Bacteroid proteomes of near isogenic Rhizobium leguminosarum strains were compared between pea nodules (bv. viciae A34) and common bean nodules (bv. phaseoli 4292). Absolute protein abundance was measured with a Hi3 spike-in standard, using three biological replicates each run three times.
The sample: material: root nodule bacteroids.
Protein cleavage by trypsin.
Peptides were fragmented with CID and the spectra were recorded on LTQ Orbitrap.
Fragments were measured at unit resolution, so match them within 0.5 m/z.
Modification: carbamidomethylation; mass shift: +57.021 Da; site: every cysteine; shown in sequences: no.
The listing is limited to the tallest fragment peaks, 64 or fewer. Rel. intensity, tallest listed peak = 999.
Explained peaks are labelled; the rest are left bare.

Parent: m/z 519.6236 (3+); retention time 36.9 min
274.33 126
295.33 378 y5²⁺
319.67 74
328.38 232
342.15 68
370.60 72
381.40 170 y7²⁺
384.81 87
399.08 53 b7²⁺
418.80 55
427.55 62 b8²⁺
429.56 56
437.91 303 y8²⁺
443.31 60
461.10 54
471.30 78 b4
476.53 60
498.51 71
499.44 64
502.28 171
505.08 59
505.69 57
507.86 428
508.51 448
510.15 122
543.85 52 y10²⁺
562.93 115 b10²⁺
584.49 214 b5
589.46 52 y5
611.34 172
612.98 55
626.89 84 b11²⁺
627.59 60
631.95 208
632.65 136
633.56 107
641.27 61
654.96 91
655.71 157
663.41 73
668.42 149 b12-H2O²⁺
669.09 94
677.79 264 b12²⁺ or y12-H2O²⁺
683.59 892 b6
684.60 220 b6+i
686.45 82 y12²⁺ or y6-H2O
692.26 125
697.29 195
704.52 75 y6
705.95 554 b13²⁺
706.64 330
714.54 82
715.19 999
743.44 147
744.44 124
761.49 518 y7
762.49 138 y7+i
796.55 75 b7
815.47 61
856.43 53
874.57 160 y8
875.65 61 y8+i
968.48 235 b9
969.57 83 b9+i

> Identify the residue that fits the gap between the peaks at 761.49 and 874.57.
It works out to 113.08, which fits leucine or isoleucine (L/I) (residue mass 113.08).

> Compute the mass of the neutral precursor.
1555.849 Da, found by subtracting 1.00728 from the m/z and multiplying the difference by 3.

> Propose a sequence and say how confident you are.
GQRELVIGDRQTGK
Assignment confidence: 0.99

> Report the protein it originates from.
ATP synthase subunit alpha (atpA, B5ZSN9, Rhizobium leguminosarum), residues 162 to 175.